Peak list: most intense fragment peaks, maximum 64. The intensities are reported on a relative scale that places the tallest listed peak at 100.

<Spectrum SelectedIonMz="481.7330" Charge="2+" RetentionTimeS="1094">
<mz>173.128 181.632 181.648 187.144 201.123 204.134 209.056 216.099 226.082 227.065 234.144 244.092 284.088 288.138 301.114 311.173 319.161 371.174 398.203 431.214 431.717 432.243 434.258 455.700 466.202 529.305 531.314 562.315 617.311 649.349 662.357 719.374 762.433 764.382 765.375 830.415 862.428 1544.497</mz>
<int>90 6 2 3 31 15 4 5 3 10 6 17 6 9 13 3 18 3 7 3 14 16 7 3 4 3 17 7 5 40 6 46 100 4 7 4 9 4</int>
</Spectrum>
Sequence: DQGMVIN(+0.98)GK
Assignment confidence: confident
Precursor error: -2.5 ppm
Matched intensity: 33%
Bonds covered: 6 of 8
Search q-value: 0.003
Residues whose order the peaks leave open: D1-Q2, G8-K9
Fragment matches:
y2 204.134
a2 216.099
b2-H2O 226.082
b2-NH3 227.065
b2 244.092
b3-NH3 284.088
internal GMV 288.138
b3 301.114
y3 319.161
y4 432.243
y5 531.314
y6 662.357
y7 719.374

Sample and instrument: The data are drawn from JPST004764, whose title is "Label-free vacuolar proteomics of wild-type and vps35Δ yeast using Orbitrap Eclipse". The biological source of the sample is Saccharomyces cerevisiae. For digestion, trypsin was used. MS2 spectra: HCD, acquired on Orbitrap Eclipse.